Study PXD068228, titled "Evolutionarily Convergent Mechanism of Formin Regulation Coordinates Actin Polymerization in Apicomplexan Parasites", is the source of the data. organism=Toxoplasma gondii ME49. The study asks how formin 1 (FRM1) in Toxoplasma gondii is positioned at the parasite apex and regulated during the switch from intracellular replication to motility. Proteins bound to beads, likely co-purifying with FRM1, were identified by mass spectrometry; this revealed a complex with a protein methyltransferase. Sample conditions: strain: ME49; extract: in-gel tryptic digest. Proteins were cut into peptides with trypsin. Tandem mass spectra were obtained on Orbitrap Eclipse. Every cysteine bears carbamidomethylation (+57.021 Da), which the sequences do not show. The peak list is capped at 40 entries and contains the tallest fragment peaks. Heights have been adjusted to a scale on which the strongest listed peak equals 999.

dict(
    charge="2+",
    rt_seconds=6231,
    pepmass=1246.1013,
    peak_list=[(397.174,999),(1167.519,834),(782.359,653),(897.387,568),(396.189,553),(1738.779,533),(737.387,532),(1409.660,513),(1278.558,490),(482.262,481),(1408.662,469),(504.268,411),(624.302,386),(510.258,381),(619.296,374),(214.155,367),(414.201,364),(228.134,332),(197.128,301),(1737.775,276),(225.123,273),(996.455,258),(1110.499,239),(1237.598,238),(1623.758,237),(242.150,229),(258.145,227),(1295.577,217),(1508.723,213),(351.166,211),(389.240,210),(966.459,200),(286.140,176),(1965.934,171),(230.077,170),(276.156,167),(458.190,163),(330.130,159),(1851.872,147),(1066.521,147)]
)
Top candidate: QLGDINIDDVLQGNVDYDDLEK
Assignment confidence: very strong, 99%
Modified residues: none
Calculated monoisotopic mass: 2490.1762 Da
Precursor error: +4.8 ppm
Matched intensity: 83%
Cleavages seen: 14 of 21
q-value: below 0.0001
Protein: Eukaryotic initiation factor-3 subunit 10, putative (TGME49_201680, S8GP08)
Location: 689-710
Protein's organism: Toxoplasma gondii
Observed mass: 2490.188 Da
Residues the ladder does not order: Q1-L2, G3-D4, I5-I7, D8-V10, E21-K22
Explained peaks:
y2	276.156
y3	389.240
y4	504.268
y5	619.296
y6	782.359
y7	897.387
y8	996.455
y9	1110.499
y10	1167.519
y11	1295.577
y12	1408.662
y15	1737.775
b2	242.150
b4	414.201
y2-H2O	258.145
y11-NH3	1278.558
b2-NH3	225.123
b4-H2O	396.189
b4-NH3	397.174
b5-NH3	510.258
b6-NH3	624.302
b7-NH3	737.387
b9-H2O	966.459
a2	214.155
internal IN	228.134
internal LGD	286.140
internal DDV	330.130
internal NIDD	458.190
y12 13C	1409.660
y15 13C	1738.779